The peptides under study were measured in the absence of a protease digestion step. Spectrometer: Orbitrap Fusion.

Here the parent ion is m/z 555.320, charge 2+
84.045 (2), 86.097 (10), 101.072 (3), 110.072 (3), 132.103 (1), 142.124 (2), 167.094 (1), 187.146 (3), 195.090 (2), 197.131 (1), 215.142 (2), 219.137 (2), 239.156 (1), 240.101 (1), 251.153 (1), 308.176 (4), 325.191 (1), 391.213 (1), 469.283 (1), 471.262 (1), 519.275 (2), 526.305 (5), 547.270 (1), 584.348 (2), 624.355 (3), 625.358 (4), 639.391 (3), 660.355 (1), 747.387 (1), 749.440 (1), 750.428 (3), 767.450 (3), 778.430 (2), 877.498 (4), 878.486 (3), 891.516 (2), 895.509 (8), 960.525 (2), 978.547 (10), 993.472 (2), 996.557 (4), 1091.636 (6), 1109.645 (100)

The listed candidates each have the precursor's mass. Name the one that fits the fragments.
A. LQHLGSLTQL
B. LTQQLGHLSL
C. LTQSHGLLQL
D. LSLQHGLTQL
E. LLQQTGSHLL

B, peptide LTQQLGHLSL. Match counts for b and y ions: 4 for A, 14 for B, 6 for C, 4 for D and 6 for E.

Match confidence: 99%
Fragment ions: 84.05 immonium Q-17, 86.10 immonium L/I, 101.07 immonium Q, 110.07 immonium H, 132.10 y1, 187.15 a2, 197.13 b2-18, 215.14 b2, 219.14 y2, 308.18 int(LGH), 325.19 b3-18, 469.28 y4, 471.26 b4, 526.31 y5, 584.35 b5, 639.39 y6, 749.44 y7-18, 750.43 y7-17, 767.45 y7, 778.43 b7, 877.50 y8-18, 878.49 y8-17, 891.52 b8, 895.51 y8, 978.55 b9, 996.56 y9, 1109.65 parent